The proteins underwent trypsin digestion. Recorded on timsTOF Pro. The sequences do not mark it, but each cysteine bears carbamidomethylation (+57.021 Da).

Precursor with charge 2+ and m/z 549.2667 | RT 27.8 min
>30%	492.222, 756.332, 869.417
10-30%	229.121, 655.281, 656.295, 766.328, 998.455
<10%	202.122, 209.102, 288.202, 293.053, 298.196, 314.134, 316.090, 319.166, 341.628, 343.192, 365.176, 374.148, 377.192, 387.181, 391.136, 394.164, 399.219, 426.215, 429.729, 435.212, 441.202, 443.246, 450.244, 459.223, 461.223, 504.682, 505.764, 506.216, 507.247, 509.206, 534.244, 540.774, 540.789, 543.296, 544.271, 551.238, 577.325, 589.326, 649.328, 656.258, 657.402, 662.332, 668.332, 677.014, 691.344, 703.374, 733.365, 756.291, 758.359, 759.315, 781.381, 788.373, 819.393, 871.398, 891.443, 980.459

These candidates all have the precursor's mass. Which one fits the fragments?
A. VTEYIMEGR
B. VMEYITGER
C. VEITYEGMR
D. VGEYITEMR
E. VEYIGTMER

Best fit: C
How many b and y ions match? 2 for A, 1 for B, 8 for C, 2 for D and 4 for E.

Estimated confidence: almost certain
Peak annotations: 492.222 y4, 655.281 y5, 756.332 y6, 869.417 y7, 435.212 y7^2, 998.455 y8, 229.121 b2, 443.246 b4, 980.459 y8-18, 507.247 int(EITY)